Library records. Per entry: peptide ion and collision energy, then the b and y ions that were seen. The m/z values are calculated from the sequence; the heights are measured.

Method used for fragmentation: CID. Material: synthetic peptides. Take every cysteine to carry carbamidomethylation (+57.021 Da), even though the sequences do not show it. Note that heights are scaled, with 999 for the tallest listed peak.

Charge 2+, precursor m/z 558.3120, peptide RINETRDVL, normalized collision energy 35
[
    231.17 : 5 <y2>
    257.14 : 1 <b4++>
    270.19 : 15 <b2>
    302.18 : 1 <y5++>
    307.67 : 3 <b5++>
    346.20 : 1 <y3>
    384.24 : 37 <b3>
    385.72 : 98 <b6++>
    443.23 : 999 <b7++>
    480.26 : 11 <y8++>
    492.76 : 202 <b8++>
    513.28 : 351 <b4>
    603.35 : 346 <y5>
    614.33 : 42 <b5>
    732.39 : 15 <y6>
    770.43 : 2 <b6>
    846.43 : 58 <y7>
    885.45 : 1 <b7>
    959.52 : 59 <y8>
    984.52 : 1 <b8>
]

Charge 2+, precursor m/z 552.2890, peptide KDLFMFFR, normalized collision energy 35
[
    175.12 : 21 <y1>
    244.13 : 97 <b2>
    300.65 : 1 <y4++>
    322.19 : 61 <y2>
    357.21 : 82 <b3>
    374.19 : 6 <y5++>
    430.73 : 2 <y6++>
    469.26 : 196 <y3>
    488.24 : 12 <y7++>
    504.28 : 78 <b4>
    600.30 : 317 <y4>
    635.32 : 56 <b5>
    747.36 : 441 <y5>
    782.39 : 39 <b6>
    860.45 : 471 <y6>
    929.46 : 49 <b7>
    975.48 : 999 <y7>
]

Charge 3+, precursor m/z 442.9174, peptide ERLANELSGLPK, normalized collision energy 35
[
    147.11 : 8 <y1>
    200.12 : 1 <b3++>
    235.64 : 3 <b4++>
    244.17 : 101 <y2>
    251.16 : 70 <y5++>
    286.15 : 7 <b2>
    292.66 : 16 <b5++>
    307.70 : 110 <y6++>
    357.18 : 248 <b6++>
    357.25 : 248 <y3>
    372.22 : 27 <y7++>
    399.24 : 12 <b3>
    413.72 : 738 <b7++>
    414.27 : 738 <y4>
    429.24 : 47 <y8++>
    457.24 : 83 <b8++>
    464.76 : 4 <y9++>
    470.27 : 33 <b4>
    485.75 : 4 <b9++>
    501.30 : 999 <y5>
    521.30 : 9 <y10++>
    542.29 : 78 <b10++>
    584.32 : 36 <b5>
    590.82 : 12 <b11++>
    599.35 : 6 <y11++>
    614.39 : 237 <y6>
    713.36 : 172 <b6>
    743.43 : 34 <y7>
    826.44 : 20 <b7>
    970.50 : 3 <b9>
    1083.58 : 1 <b10>
]

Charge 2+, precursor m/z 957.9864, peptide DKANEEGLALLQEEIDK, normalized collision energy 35
[
    315.17 : 150 <b3>
    375.22 : 122 <y3>
    429.20 : 43 <b8++>
    429.21 : 43 <b4>
    494.27 : 52 <y8++>
    504.27 : 200 <y4>
    521.26 : 5 <b10++>
    558.25 : 100 <b5>
    586.33 : 25 <y10++>
    633.31 : 280 <y5>
    679.36 : 29 <y12++>
    687.29 : 239 <b6>
    706.36 : 20 <b13++>
    744.32 : 326 <b7>
    761.37 : 501 <y6>
    827.42 : 70 <b15++>
    857.40 : 467 <b8>
    874.45 : 905 <y7>
    884.93 : 139 <b16++>
    900.47 : 999 <y16++>
    928.44 : 472 <b9>
    987.54 : 735 <y8>
    1041.52 : 494 <b10>
    1058.57 : 995 <y9>
    1154.61 : 478 <b11>
    1171.66 : 192 <y10>
    1228.68 : 915 <y11>
    1282.66 : 198 <b12>
    1357.72 : 553 <y12>
    1411.71 : 182 <b13>
    1486.76 : 207 <y13>
    1540.75 : 122 <b14>
    1600.81 : 251 <y14>
    1653.83 : 210 <b15>
    1671.84 : 269 <y15>
    1768.86 : 193 <b16>
]

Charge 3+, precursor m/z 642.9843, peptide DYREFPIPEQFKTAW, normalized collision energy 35
[
    205.10 : 58 <y1>
    218.10 : 2 <b3++>
    253.14 : 4 <y4++>
    276.13 : 17 <y2>
    279.10 : 3 <b2>
    356.16 : 9 <b5++>
    377.18 : 6 <y3>
    390.71 : 47 <y6++>
    404.68 : 257 <b6++>
    435.20 : 7 <b3>
    455.23 : 11 <y7++>
    461.23 : 285 <b7++>
    503.75 : 999 <y8++>
    505.28 : 52 <y4>
    509.75 : 56 <b8++>
    560.30 : 15 <y9++>
    564.24 : 36 <b4>
    574.27 : 45 <b9++>
    608.82 : 60 <y10++>
    652.35 : 42 <y5>
    682.36 : 15 <y11++>
    711.31 : 88 <b5>
    711.84 : 88 <b11++>
    775.89 : 37 <b12++>
    780.40 : 104 <y6>
    808.36 : 21 <b6>
    826.41 : 55 <b13++>
    861.93 : 543 <b14++>
    909.45 : 23 <y7>
    921.45 : 586 <b7>
    1006.50 : 310 <y8>
    1018.50 : 3 <b8>
    1119.58 : 4 <y9>
    1147.54 : 3 <b9>
    1216.64 : 1 <y10>
    1275.60 : 2 <b10>
]

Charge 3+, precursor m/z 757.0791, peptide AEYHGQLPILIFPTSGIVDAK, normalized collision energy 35
[
    218.15 : 5 <y2>
    251.11 : 1 <b4++>
    273.17 : 1 <y5++>
    333.18 : 19 <y3>
    343.65 : 2 <b6++>
    345.20 : 1 <y7++>
    364.15 : 3 <b3>
    395.72 : 2 <y8++>
    400.19 : 3 <b7++>
    432.25 : 19 <y4>
    444.25 : 127 <y9++>
    448.72 : 8 <b8++>
    501.21 : 6 <b4>
    505.26 : 55 <b9++>
    517.78 : 196 <y10++>
    545.33 : 14 <y5>
    558.23 : 7 <b5>
    561.80 : 296 <b10++>
    574.32 : 41 <y11++>
    602.35 : 82 <y6>
    618.34 : 529 <b11++>
    630.86 : 46 <y12++>
    686.29 : 14 <b6>
    687.41 : 11 <y13++>
    689.38 : 44 <y7>
    691.88 : 594 <b12++>
    735.93 : 88 <y14++>
    740.40 : 64 <b13++>
    790.43 : 66 <y8>
    792.47 : 7 <y15++>
    799.37 : 44 <b7>
    834.44 : 75 <b15++>
    856.50 : 4 <y16++>
    862.95 : 17 <b16++>
    885.01 : 4 <y17++>
    887.48 : 999 <y9>
    896.43 : 16 <b8>
    919.50 : 56 <b17++>
    953.54 : 10 <y18++>
    969.03 : 89 <b18++>
    1009.51 : 66 <b9>
    1026.54 : 62 <b19++>
    1034.55 : 353 <y10>
    1062.06 : 51 <b20++>
    1099.60 : 2 <y20++>
    1122.59 : 123 <b10>
    1147.64 : 74 <y11>
    1235.68 : 123 <b11>
    1260.72 : 10 <y12>
    1373.80 : 1 <y13>
    1382.75 : 68 <b12>
]

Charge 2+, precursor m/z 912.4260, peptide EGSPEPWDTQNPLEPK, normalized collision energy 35
[
    274.10 : 2 <b3>
    371.16 : 4 <b4>
    373.21 : 37 <y3>
    486.29 : 6 <y4>
    500.20 : 110 <b5>
    521.26 : 4 <y9++>
    583.34 : 258 <y5>
    597.25 : 4 <b6>
    614.30 : 5 <y10++>
    662.83 : 338 <y11++>
    697.39 : 149 <y6>
    727.35 : 24 <y12++>
    775.88 : 832 <y13++>
    783.33 : 46 <b7>
    819.39 : 201 <y14++>
    825.45 : 72 <y7>
    898.36 : 72 <b8>
    926.49 : 218 <y8>
    999.41 : 22 <b9>
    1041.52 : 244 <y9>
    1127.46 : 41 <b10>
    1227.60 : 48 <y10>
    1241.51 : 108 <b11>
    1324.65 : 999 <y11>
    1338.56 : 5 <b12>
    1451.64 : 64 <b13>
    1453.70 : 28 <y12>
    1550.75 : 27 <y13>
    1580.69 : 500 <b14>
    1637.78 : 1 <y14>
    1677.74 : 4 <b15>
    1694.80 : 1 <y15>
]

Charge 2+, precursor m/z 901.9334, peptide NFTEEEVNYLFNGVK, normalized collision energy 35
[
    262.12 : 55 <b2>
    303.20 : 55 <y3>
    363.17 : 33 <b3>
    417.25 : 210 <y4>
    492.21 : 55 <b4>
    527.29 : 12 <y9++>
    564.31 : 545 <y5>
    591.81 : 32 <y10++>
    621.25 : 100 <b5>
    656.33 : 49 <y11++>
    677.40 : 496 <y6>
    720.85 : 33 <y12++>
    750.29 : 193 <b6>
    771.38 : 258 <y13++>
    840.46 : 440 <y7>
    844.91 : 203 <y14++>
    849.36 : 344 <b7>
    954.50 : 999 <y8>
    963.41 : 156 <b8>
    1053.57 : 423 <y9>
    1126.47 : 271 <b9>
    1182.62 : 412 <y10>
    1239.55 : 393 <b10>
    1311.66 : 386 <y11>
    1386.62 : 171 <b11>
    1440.70 : 228 <y12>
    1500.66 : 100 <b12>
    1541.75 : 279 <y13>
    1557.69 : 50 <b13>
    1656.75 : 203 <b14>
]

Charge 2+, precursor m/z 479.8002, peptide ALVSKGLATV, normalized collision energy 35
[
    185.13 : 377 <b2>
    219.13 : 168 <y2>
    250.17 : 22 <b5++>
    284.20 : 201 <b3>
    290.17 : 132 <y3>
    335.22 : 12 <b7++>
    338.21 : 17 <y7++>
    371.23 : 92 <b4>
    387.74 : 262 <y8++>
    403.26 : 25 <y4>
    421.26 : 380 <b9++>
    444.28 : 67 <y9++>
    460.28 : 98 <y5>
    499.32 : 67 <b5>
    556.35 : 20 <b6>
    588.37 : 103 <y6>
    669.43 : 288 <b7>
    675.40 : 564 <y7>
    740.47 : 240 <b8>
    774.47 : 999 <y8>
    841.51 : 230 <b9>
    887.56 : 4 <y9>
]